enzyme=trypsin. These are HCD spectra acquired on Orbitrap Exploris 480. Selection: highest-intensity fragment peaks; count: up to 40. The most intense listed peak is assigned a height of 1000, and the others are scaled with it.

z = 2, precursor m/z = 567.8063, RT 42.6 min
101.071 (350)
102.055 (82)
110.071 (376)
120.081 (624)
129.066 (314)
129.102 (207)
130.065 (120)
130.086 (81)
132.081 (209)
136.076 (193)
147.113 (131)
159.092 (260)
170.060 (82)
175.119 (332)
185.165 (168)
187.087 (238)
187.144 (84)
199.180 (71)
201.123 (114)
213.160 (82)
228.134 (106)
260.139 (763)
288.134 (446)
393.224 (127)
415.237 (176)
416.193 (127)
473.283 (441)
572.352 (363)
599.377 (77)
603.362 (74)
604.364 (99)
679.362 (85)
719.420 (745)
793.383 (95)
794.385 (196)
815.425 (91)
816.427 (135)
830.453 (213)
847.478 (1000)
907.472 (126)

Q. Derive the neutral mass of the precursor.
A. 1133.598 Da; that is (m/z − 1.00728) times 2.

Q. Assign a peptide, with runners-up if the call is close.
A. TWQFVGQLR
Posterior probability: 0.99
Other candidates: none

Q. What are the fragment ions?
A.
175.12: y_1
473.28: y_4
572.35: y_5
719.42: y_6
847.48: y_7
288.13: b_2
416.19: b_3
830.45: y_7-NH3
260.14: a_2
101.07: immonium Q
120.08: immonium F
159.09: immonium W

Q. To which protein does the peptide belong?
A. Cytochrome C biogenesis protein (C0Q91_19030, A0AB37XES6, Streptomyces albidoflavus), residues 176 to 184 (shared; other genes: 3).

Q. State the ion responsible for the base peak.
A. The peak at m/z 847.478 comes from y_7, that is, the last 7 residues (QFVGQLR), charge 1+.

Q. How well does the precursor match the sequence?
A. The expected m/z is 567.8064, making the error -0.1 ppm.